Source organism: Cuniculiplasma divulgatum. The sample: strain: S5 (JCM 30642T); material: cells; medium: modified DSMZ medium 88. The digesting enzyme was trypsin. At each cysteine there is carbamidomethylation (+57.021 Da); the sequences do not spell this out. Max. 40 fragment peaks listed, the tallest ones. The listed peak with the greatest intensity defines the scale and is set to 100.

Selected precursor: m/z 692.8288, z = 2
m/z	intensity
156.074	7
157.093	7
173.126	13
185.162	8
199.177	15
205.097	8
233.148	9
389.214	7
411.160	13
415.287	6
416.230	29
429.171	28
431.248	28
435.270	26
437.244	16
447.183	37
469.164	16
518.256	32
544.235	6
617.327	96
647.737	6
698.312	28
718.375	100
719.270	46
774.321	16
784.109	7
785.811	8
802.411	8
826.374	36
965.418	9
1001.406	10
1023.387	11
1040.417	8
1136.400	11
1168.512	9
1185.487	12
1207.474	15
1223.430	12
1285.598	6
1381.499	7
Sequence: VEIHELGDEESK
Confidence: 60%
Measured neutral mass: 1383.643 Da
What each peak is: y11 1285.60